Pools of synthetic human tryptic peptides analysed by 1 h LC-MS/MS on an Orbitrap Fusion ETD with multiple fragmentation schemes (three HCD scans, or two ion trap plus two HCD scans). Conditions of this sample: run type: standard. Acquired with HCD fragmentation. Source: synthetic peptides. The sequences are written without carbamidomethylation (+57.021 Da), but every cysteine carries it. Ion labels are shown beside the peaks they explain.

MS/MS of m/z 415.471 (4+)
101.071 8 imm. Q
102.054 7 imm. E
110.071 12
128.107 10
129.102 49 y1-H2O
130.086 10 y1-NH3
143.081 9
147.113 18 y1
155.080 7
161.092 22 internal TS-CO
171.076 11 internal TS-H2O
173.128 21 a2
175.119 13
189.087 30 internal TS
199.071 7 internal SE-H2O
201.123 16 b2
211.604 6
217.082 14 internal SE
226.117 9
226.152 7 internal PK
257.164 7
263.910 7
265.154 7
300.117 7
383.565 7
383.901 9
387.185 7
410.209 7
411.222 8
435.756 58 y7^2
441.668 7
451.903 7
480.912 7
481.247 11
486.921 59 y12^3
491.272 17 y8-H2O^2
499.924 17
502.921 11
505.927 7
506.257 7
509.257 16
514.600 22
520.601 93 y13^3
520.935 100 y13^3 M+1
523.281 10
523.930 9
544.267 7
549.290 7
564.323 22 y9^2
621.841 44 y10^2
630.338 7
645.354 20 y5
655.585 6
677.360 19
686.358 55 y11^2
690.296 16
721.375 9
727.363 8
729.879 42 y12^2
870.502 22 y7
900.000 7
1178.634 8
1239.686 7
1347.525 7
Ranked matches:
1. VTSEDKEPKEQLQK - high
Modified residues: none
Formula: C70H119N19O27
Monoisotopic mass: 1657.8523 Da
Precursor neutral mass: 1657.855 Da